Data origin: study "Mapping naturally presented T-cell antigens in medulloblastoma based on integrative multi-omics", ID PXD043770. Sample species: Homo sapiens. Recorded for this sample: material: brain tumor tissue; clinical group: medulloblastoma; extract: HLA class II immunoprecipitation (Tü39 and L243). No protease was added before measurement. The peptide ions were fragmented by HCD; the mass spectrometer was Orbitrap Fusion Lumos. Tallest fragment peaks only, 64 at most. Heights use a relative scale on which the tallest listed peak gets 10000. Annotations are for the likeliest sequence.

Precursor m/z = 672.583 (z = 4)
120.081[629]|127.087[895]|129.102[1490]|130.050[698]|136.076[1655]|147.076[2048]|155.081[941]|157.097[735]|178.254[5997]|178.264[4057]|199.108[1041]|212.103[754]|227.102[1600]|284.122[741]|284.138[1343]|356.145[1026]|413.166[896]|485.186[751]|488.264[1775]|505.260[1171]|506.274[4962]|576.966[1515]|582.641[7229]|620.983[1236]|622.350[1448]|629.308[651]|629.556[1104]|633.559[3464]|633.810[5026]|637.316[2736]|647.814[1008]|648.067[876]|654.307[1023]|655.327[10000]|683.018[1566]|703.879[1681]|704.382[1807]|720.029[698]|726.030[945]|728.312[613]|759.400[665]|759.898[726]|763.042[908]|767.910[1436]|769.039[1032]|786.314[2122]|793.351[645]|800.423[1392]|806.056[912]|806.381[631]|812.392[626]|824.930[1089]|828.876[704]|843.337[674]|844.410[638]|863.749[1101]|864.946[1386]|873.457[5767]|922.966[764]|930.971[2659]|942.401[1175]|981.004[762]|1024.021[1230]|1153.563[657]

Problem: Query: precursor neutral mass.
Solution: 2686.303 Da; that is (m/z − 1.00728) times 4.

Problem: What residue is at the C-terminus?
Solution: Q, glutamine.

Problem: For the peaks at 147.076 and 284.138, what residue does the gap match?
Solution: gap=137.062; residue=histidine (H); residue mass=137.059

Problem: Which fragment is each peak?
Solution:
y1	147.076
y2	284.138
y10^2+	622.350
y11^2+	703.879
y12^2+	767.910
y13^2+	824.930
y14^2+	873.457
y14^3+	582.641
y15^2+	930.971
y15^3+	620.983
y17^2+	1024.021
y17^3+	683.018
y18^3+	726.030
y19^3+	769.039
y21^3+	844.410
y21^4+	633.559
y22^4+	647.814
b2	157.097
b7	728.312
b9	942.401
y1-NH3	130.050
y12-NH3^2+	759.400
y14-NH3^2+	864.946
a2	129.102
internal GPE	284.122
internal PEE	356.145
internal GPEE	413.166
internal PEEE	485.186
immonium Y	136.076
y21^4+ isotope	633.810
y22^4+ isotope	648.067
y11^2+ isotope	704.382
y12-NH3^2+ isotope	759.898

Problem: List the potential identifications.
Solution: VGPEEESVDPNQYYKIRSQAIHQ
Confidence: 0.99